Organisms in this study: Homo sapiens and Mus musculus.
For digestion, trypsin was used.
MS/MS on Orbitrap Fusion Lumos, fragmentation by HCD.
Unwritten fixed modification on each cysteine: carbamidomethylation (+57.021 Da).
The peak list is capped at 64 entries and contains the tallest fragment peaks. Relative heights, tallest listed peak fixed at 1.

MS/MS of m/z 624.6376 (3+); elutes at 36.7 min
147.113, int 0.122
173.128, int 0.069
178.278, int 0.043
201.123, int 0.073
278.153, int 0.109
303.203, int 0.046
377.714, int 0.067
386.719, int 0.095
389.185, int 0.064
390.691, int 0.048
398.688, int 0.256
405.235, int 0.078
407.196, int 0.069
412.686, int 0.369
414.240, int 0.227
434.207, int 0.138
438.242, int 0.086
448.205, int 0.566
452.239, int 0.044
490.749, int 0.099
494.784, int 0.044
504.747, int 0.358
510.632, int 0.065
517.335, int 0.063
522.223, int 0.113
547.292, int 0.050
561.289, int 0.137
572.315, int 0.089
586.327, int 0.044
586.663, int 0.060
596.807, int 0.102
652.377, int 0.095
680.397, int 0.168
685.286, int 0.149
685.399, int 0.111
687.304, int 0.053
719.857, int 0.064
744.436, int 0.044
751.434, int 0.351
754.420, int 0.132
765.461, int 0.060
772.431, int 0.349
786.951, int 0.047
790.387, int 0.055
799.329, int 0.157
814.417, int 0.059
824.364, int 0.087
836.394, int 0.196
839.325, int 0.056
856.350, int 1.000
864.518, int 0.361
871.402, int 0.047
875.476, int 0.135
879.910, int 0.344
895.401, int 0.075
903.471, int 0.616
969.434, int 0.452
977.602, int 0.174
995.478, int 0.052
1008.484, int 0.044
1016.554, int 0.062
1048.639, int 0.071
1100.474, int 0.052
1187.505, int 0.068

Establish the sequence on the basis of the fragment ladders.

Charge 3+ and m/z 624.6376 put the neutral mass of the precursor at 1870.891 Da.

y series read C-terminus first; origin at water plus a proton (19.018):
y1 147.113: +128.095 = K
y2 278.153: +131.040 = M
y3 407.196: +129.043 = E
y4 522.223: +115.027 = D
y5 685.286: +163.063 = Y
y6 799.329: +114.043 = N
y7 856.350: +57.021 = G
y8 969.434: +113.084 = L/I
y9 1100.474: +131.040 = M
y10 1187.505: +87.031 = S
Delta (MH+ - last y): 684.39 = residues left unassigned

b-ion ladder, read starting at the N-terminus, from a single proton (1.007):
b2 201.123: +200.116 = a mass that would fit L/I + S, or T + V
b 685.399: +484.276 = residues left unassigned
b 772.431: +87.032 = S
b 903.471: +131.040 = M
b 1016.554: +113.083 = L/I

So far the sequence reads [200.116 Da][484.276 Da]SMLGNYDEMK, with masses in place of the unread parts. Read L as L or I.

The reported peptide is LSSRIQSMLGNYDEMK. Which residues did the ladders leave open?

LS weighs 200.116, for the gap of 200.116.
SRIQ weighs 484.276, for the gap of 484.276.
Total: 1870.892 Da calculated, 1870.891 Da from the precursor.

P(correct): 99%
Peaks accounted for:
  147.113 y1
  173.128 a2
  201.123 b2
  278.153 y2
  377.714 b7-18(2+)
  386.719 b7(2+)
  389.185 y3-18
  407.196 y3
  452.239 b8(2+)
  522.223 y4
  685.286 y5
  685.399 b6
  744.436 a7
  754.420 b7-18
  772.431 b7
  799.329 y6
  836.394 y14(2+)
  839.325 y7-17
  856.350 y7
  871.402 y15-17(2+)
  875.476 a8
  879.910 y15(2+)
  903.471 b8
  969.434 y8
  1016.554 b9
  1100.474 y9
  1187.505 y10